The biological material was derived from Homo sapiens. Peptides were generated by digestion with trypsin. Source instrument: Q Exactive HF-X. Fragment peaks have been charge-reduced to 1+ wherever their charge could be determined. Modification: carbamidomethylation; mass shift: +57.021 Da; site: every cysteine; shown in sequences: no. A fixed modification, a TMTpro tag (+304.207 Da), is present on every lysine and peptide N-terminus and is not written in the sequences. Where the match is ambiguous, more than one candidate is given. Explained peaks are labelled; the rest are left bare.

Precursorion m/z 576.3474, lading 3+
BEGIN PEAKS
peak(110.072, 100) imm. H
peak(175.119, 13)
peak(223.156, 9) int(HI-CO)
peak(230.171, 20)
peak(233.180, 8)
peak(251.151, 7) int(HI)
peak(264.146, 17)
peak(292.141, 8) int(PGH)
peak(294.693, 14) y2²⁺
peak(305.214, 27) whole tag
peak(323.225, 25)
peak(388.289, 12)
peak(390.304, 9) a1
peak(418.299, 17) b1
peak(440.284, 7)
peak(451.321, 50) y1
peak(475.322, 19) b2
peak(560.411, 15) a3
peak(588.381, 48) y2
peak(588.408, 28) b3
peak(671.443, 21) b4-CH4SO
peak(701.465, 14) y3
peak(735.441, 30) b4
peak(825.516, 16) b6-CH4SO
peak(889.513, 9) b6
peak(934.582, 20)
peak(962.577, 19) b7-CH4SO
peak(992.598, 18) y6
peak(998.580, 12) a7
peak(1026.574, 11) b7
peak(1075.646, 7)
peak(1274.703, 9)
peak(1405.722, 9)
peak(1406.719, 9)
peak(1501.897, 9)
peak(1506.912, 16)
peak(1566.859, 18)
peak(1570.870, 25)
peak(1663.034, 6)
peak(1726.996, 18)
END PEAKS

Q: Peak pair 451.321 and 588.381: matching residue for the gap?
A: The gap amounts to 137.060; the matching residue is histidine (H) at residue mass 137.059.

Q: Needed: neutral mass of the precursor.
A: The neutral mass is 1726.020 Da, from (m/z − 1.00728) × 3.

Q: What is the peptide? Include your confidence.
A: {"IGIM[Oxidation]PGHIHK": 0.99}

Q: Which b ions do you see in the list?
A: b1, b2, b3, b4, b6 and b7.